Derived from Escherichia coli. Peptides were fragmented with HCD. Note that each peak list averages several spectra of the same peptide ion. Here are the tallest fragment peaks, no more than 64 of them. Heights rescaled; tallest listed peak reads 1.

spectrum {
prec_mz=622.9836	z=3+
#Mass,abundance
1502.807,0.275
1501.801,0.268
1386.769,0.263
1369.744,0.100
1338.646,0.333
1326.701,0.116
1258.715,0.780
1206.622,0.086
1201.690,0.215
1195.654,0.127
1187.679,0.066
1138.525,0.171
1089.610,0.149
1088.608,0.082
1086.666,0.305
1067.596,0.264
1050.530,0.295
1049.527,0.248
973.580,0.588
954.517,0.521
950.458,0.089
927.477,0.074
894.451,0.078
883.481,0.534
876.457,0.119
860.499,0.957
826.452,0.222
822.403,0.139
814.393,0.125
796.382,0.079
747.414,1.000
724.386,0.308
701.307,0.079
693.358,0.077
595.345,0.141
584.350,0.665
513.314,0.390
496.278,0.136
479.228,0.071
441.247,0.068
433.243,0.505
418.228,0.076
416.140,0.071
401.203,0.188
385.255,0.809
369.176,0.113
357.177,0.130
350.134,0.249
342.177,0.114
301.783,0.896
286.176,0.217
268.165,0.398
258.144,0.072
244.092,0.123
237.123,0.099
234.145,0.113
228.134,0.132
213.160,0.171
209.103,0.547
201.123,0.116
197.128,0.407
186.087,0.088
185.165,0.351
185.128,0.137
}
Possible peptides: {"T[+79.9663]ALDQGDLLLYAQPIR": 0.99}
Modified residues: phosphorylation on T1
Matched intensity: 46%
Cleavages seen: 11 of 15
From protein: Probable cyclic di-GMP phosphodiesterase PdeA (pdeA, P23842)
Residues whose order the peaks leave open: T1-L3, P14-R16
Matched peaks: internal AL 185.128, internal QG 186.087, internal DQ 244.092, b3-98 268.165, internal LDQ 357.177, y3 385.255, internal DQGD 416.140, y4 513.314, y5 584.350, y6 747.414, b8-98 796.382, y7 860.499, y8 973.580, y9 1086.666, y10 1201.690, y11 1258.715, y12-17 1369.744, y12 1386.769, y13 1501.801, y13 M+1 1502.807